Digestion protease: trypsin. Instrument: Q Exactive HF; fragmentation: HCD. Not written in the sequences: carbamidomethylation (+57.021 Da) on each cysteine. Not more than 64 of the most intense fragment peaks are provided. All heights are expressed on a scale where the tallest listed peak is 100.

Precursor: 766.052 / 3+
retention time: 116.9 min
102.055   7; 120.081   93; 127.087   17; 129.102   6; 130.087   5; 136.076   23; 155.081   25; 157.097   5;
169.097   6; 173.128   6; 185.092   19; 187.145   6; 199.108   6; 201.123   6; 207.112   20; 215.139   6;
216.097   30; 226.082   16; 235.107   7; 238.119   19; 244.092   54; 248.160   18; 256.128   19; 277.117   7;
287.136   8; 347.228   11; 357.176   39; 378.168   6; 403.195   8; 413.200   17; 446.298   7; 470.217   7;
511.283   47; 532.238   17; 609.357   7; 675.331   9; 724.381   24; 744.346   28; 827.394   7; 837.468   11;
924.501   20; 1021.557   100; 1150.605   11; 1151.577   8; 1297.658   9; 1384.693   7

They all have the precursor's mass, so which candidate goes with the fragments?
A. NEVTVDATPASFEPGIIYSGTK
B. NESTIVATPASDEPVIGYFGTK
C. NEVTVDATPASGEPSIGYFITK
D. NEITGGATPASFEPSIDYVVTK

The answer is NEITGGATPASFEPSIDYVVTK, option D. Per candidate, the matched b and y ions number 2 for A, 2 for B, 2 for C and 15 for D.

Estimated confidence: 0.99
Interpreted peaks: 248.160 is y2, 347.228 is y3, 446.298 is y4, 609.357 is y5, 724.381 is y6, 837.468 is y7, 924.501 is y8, 1021.557 is y9, 511.283 is y9^2, 1150.605 is y10, 1297.658 is y11, 1384.693 is y12, 244.092 is b2, 357.176 is b3, 744.346 is b8, 129.102 is y1-H2O, 130.087 is y1-NH3, 215.139 is y4-NH3^2, 226.082 is b2-H2O, 216.097 is a2, 157.097 is int. PS-CO, 169.097 is int. PA, 173.128 is int. SI-CO, 185.092 is int. PS, 199.108 is int. TP, 201.123 is int. SI, 207.112 is int. SF-CO, 235.107 is int. SF, 238.119 is int. PAS-H2O, 256.128 is int. PAS, 277.117 is int. FE, 287.136 is int. TGGA, 378.168 is int. DYV, 403.195 is int. PASF, 413.200 is int. PSID, 532.238 is int. PASFE, 675.331 is int. PSIDYV, 102.055 is imm E, 120.081 is imm F, 136.076 is imm Y